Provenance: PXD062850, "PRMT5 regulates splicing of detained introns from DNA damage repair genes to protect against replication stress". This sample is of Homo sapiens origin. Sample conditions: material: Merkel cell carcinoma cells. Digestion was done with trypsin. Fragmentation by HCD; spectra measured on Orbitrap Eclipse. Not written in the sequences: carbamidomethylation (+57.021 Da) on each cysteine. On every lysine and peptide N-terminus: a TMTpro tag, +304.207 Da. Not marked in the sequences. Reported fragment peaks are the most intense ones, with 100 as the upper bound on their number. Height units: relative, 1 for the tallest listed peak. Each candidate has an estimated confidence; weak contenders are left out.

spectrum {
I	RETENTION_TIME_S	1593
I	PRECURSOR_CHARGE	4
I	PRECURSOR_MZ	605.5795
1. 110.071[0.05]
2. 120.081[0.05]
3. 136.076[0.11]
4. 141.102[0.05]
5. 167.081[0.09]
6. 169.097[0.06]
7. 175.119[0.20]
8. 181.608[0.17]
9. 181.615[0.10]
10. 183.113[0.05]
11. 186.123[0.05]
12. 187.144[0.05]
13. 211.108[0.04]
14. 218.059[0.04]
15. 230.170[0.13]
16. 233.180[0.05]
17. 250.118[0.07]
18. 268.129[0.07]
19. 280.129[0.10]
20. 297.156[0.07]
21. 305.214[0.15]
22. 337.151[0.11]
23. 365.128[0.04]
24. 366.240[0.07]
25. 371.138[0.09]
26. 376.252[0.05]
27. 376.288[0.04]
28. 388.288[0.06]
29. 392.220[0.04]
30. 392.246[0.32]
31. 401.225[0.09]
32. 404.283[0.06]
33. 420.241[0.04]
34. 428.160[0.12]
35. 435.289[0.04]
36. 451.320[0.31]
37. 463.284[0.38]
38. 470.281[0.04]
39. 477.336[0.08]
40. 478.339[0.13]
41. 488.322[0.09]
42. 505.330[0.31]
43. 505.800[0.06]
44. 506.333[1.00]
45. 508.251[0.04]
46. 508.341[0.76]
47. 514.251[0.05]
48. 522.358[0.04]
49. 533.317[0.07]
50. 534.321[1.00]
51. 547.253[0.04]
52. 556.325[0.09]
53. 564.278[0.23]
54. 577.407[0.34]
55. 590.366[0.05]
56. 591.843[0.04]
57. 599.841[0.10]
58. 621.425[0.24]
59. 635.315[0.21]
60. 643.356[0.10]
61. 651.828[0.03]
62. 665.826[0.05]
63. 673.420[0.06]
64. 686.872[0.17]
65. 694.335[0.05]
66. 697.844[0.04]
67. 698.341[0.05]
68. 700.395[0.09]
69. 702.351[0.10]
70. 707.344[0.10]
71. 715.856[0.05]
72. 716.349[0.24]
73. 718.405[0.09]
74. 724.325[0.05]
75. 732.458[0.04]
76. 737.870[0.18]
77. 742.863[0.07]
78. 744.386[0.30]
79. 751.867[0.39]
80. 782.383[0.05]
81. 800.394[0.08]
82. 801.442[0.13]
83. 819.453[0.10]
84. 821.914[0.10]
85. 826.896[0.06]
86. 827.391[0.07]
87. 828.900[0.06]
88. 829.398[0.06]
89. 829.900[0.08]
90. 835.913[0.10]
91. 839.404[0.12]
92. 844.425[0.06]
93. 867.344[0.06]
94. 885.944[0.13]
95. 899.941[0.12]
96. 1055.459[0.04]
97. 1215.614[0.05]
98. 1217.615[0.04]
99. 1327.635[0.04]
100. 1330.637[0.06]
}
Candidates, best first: not identified
Precursor neutral mass: 2418.289 Da